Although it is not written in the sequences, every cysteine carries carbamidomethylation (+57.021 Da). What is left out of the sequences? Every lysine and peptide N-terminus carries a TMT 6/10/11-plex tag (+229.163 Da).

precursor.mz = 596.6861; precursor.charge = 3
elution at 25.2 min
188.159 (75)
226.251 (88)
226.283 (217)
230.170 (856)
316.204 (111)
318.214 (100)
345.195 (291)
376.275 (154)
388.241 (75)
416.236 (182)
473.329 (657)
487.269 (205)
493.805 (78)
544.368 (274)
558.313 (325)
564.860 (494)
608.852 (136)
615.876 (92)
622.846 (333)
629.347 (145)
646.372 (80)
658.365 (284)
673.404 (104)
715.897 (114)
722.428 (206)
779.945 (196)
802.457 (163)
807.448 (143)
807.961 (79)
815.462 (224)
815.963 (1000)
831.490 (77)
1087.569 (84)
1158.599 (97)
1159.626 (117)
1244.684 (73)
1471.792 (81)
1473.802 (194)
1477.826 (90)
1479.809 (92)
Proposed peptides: {"DAAAAKEEAPK": 0.99}
Error: -1.8 ppm
Share of listed intensity explained: 54%
Bonds covered: 10 of 10
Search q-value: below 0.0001
From protein: Brain acid soluble protein 1 (BASP1, P80723)
Position in protein: 74-84
Organism: Homo sapiens
Measured neutral mass: 1787.036 Da
Order not fixed by the main ion series: none
Marked peaks:
188.159 (75) unassigned
226.251 (88) unassigned
226.283 (217) unassigned
230.170 (856) intact tag
316.204 (111) unassigned
318.214 (100) unassigned
345.195 (291) b1
376.275 (154) y1
388.241 (75) a2
416.236 (182) b2
473.329 (657) y2
487.269 (205) b3
493.805 (78) b6++
544.368 (274) y3
558.313 (325) b4
564.860 (494) unassigned
608.852 (136) unassigned
615.876 (92) y7++
622.846 (333) b8++
629.347 (145) b5
646.372 (80) unassigned
658.365 (284) b9++
673.404 (104) y4
715.897 (114) unassigned
722.428 (206) y10++
779.945 (196) unassigned
802.457 (163) y5
807.448 (143) unassigned
807.961 (79) unassigned
815.462 (224) unassigned
815.963 (1000) unassigned
831.490 (77) unassigned
1087.569 (84) unassigned
1158.599 (97) unassigned
1159.626 (117) unassigned
1244.684 (73) b8
1471.792 (81) unassigned
1473.802 (194) unassigned
1477.826 (90) unassigned
1479.809 (92) unassigned

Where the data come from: The sample under study is from Homo sapiens. Sample details: strain: SaOS-2; material: osteosarcoma cells; tmt mix: MST4 overexpression and empty vector control, three replicates each. Protein digestion was performed with trypsin. Acquired on Orbitrap Fusion with HCD.